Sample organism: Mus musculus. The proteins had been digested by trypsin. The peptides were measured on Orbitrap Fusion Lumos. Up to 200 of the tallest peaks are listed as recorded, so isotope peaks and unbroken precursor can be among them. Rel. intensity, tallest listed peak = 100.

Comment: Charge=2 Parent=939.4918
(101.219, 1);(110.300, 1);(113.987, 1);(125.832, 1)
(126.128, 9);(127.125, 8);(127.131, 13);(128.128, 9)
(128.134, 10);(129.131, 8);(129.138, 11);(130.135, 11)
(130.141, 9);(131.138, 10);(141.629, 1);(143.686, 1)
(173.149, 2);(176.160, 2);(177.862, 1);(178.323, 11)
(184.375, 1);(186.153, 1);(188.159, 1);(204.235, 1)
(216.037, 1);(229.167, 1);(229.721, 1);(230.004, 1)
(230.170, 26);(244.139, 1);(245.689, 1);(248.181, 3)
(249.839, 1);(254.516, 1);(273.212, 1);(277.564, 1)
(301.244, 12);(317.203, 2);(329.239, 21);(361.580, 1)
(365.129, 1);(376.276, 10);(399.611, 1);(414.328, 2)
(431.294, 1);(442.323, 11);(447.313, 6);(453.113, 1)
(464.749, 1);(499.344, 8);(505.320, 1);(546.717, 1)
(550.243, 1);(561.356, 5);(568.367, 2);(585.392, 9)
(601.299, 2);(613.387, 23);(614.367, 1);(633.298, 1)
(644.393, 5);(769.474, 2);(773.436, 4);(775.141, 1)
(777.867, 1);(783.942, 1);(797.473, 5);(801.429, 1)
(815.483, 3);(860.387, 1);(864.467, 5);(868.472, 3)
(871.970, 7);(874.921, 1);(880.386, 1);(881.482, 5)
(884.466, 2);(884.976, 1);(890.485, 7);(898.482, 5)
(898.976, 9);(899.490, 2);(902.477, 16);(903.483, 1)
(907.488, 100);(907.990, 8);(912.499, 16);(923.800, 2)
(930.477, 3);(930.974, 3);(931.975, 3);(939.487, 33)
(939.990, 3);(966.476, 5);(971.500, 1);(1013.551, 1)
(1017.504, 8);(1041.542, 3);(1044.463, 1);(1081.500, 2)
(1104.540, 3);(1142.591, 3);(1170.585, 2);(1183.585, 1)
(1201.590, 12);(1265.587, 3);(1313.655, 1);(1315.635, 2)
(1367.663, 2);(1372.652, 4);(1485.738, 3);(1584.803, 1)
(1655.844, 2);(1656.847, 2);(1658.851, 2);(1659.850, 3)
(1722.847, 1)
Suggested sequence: [+229.1629]-VLGNPSN[+0.9840]EEM[+15.9949]NAK[+229.1629]
Probability correct: 99%
Chemical formula: C73[13C]8H134N18[15N]2O28S
Calculated monoisotopic mass: 1876.9606 Da
Precursor mass error: +4.5 ppm
Intensity explained: 80%
Bond coverage: 11 of 12
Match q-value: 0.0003
Organism: Mus musculus
Precursor neutral mass: 1876.969 Da
Peak labels: 907.488 = p-CH4SO²⁺, 939.487 = p²⁺, 230.170 = cleaved tag, 613.387 = b4, 329.239 = b1, 912.499 = b7, 902.477 = y6-CH4SO, 127.131 = reporter ion, 1201.590 = y9-CH4SO, 301.244 = a1, 442.323 = b2, 129.138 = reporter ion, 130.135 = reporter ion, 128.134 = reporter ion, 376.276 = y1, 131.138 = reporter ion, 128.128 = reporter ion, 585.392 = a4, 126.128 = reporter ion, 130.141 = reporter ion, 127.125 = reporter ion, 1017.504 = y7-CH4SO, 907.990 = p-CH4SO²⁺ 13C, 499.344 = b3, 129.131 = reporter ion, 447.313 = y2, 797.473 = b6, 561.356 = y3, 966.476 = y6, 644.393 = y4-CH4SO, 1372.652 = y11-CH4SO, 773.436 = y5-CH4SO, 1041.542 = b8, 1485.738 = y12-CH4SO, 930.974 = p-H2O²⁺ 13C, 939.990 = p²⁺ 13C, 1265.587 = y9, 930.477 = p-H2O²⁺, 1104.540 = y8-CH4SO, 1142.591 = a9, 1081.500 = y7, 414.328 = a2, 1170.585 = b9, 601.299 = y9-CH4SO²⁺, 769.474 = a6, 1367.663 = b11-CH4SO, 1315.635 = y10-CH4SO, 633.298 = y9²⁺, 1013.551 = a8, 903.483 = y6-CH4SO 13C